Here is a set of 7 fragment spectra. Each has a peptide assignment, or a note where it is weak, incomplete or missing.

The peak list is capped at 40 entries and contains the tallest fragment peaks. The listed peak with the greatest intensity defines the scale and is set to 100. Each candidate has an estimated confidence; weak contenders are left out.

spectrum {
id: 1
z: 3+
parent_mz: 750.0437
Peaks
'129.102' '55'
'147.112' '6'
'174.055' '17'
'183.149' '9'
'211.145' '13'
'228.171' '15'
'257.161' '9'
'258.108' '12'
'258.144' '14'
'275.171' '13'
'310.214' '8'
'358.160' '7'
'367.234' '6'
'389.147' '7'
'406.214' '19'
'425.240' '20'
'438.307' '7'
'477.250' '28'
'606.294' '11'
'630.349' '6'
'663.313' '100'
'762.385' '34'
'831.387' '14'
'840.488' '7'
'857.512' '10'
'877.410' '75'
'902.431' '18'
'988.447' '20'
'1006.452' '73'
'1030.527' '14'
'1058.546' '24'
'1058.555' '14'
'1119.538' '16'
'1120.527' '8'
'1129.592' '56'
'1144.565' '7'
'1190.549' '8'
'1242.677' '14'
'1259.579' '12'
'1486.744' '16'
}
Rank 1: VKPLVDSTW[Dioxidation]ALEDVGEAMQK - high, 90%
Assignments: 663.313 y6, 877.410 y8, 1006.452 y9, 1129.592 b10, 129.102 y1-H2O, 762.385 y7, 477.250 y4, 425.240 internal-PLVD, 988.447 y9-H2O, 406.214 y3, 1119.538 y10, 1486.744 b13, 228.171 b2, 1058.555 b9, 258.144 y2-NH3, 1242.677 b11, 275.171 y2, 211.145 b2-NH3, 258.108 internal-GEA, 606.294 y5, 257.161 y2-H2O, 310.214 internal-PLV, 358.160 internal-LED, 438.307 b4, 389.147 internal-GEAM, 840.488 b8, 147.112 y1

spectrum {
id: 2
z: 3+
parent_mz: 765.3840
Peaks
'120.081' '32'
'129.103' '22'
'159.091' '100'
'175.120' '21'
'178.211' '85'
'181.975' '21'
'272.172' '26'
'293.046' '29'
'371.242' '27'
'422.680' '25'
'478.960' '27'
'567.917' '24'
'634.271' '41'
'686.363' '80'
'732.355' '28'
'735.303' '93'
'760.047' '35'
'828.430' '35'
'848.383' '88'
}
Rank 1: YRGDENLLEQFNKWEVPR at M+1 - high, 90%
Assignments: 159.091 W immonium, 735.303 b6, 848.383 b7, 686.363 y5, 828.430 y13-NH3 2+, 120.081 F immonium, 371.242 y3, 272.172 y2, 175.120 y1

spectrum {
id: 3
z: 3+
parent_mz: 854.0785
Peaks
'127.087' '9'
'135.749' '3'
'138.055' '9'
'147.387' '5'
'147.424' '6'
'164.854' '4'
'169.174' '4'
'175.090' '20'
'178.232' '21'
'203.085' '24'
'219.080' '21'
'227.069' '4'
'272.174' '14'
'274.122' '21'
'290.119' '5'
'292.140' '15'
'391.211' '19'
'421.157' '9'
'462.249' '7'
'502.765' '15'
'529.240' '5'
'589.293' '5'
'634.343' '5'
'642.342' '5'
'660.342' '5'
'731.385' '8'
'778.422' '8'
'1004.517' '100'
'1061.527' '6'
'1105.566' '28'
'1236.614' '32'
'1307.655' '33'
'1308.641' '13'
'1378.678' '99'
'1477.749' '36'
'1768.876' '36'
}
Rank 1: AMAM[Oxidation]ATPTPGHVAAMTPEQLQAYR at M+1 - moderate, 65%; alternatively AM[Oxidation]AMATPTPGHVAAMTPEQLQAYR at M+1 - very low, 25%
Positional isomers that this scan does not fully resolve.
Assignments under the best match: 1004.517 y8, 1378.678 y12, 1768.876 y16, 1477.749 y13, 1307.655 y11, 1236.614 y10, 1105.566 y9, 203.085 b2, 274.122 b3, 219.080 internal-AM[Oxidation], 175.090 a2, 391.211 y3-H2O, 502.765 y8 2+, 292.140 internal-PGH, 421.157 b4, 778.422 y6, 462.249 internal-PGHVA, 1061.527 y20-NH3 2+, 290.119 internal-AM[Oxidation]A

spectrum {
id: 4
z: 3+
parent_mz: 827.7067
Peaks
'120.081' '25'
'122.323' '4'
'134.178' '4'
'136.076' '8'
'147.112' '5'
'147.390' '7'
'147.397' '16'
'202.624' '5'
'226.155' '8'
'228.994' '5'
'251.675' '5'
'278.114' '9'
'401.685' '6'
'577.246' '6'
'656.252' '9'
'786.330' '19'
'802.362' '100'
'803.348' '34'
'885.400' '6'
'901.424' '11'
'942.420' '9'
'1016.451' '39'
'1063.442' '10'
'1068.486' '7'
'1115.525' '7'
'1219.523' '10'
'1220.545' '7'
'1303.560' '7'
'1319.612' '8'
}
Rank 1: YNPKN[Deamidated]SGADDVGFVDVPQGDEEK - moderate, 80%; alternatively YN[Deamidated]PKNSGADDVGFVDVPQGDEEK - very low, 10%
Assignments under the best match: 802.362 y7, 1016.451 y9, 120.081 F immonium, 901.424 y8, 1219.523 b12, 1063.442 b10, 278.114 b2, 656.252 internal-PQGDEE, 1319.612 y12, 136.076 Y immonium, 226.155 internal-PK, 1115.525 y10, 577.246 y5, 401.685 y7 2+, 147.112 y1

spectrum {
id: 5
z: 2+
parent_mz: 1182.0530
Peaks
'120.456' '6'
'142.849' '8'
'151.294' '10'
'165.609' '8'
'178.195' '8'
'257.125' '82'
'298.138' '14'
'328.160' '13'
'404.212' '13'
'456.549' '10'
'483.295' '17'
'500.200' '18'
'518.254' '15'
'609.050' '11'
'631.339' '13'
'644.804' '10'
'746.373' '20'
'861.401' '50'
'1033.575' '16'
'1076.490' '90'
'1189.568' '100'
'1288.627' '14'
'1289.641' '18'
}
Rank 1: AANAPEASDTFVLSQN[Deamidated]DINDAAK - high, 85%
Assignments: 1189.568 y11, 1076.490 y10, 257.125 b3, 861.401 y8, 746.373 y7, 1289.641 y12 iso1, 500.200 internal-PEASD, 518.254 y5, 298.138 internal-APE, 1288.627 y12, 328.160 b4, 404.212 y4, 631.339 y6

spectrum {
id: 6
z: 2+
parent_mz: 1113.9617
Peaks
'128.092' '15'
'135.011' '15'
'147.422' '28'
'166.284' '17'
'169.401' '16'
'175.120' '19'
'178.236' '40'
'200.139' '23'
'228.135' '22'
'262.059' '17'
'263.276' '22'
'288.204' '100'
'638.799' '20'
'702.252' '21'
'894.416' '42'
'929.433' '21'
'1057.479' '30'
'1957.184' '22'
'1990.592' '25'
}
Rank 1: QVFC[Carbamidomethyl]SMDDWYGMTMADIR at M+1 - high, 90%
Assignments: 288.204 y2, 894.416 y8, 1057.479 y9, 200.139 a2, 228.135 b2, 175.120 y1

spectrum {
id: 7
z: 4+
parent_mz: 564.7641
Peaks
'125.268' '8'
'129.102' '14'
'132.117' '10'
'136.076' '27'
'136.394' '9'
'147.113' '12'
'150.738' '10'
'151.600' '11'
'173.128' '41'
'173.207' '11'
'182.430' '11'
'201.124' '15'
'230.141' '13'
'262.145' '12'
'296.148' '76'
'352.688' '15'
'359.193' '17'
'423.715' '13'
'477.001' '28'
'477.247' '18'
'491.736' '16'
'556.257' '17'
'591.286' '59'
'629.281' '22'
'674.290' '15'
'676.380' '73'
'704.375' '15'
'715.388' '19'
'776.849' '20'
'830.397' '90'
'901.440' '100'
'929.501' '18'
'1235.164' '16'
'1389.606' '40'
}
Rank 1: PLEHNIYDQNMADEARPDK - very high, 99%
Assignments: 901.440 y8, 830.397 y7, 296.148 b5 2+, 676.380 a6, 591.286 b5, 1389.606 y12, 136.076 Y immonium, 629.281 y11-NH3 2+, 776.849 y13 2+, 477.247 b4, 359.193 y3, 491.736 b8 2+, 352.688 b6 2+, 704.375 b6, 129.102 y1-H2O, 147.113 y1

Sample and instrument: The study's record names Spodoptera frugiperda and Trichoplusia ni. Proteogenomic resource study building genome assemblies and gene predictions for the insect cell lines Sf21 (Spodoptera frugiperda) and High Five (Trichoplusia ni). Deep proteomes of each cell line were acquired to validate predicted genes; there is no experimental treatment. Digested with trypsin. Multiply charged fragments may be listed at their singly charged m/z, since the data were charge-deconvoluted.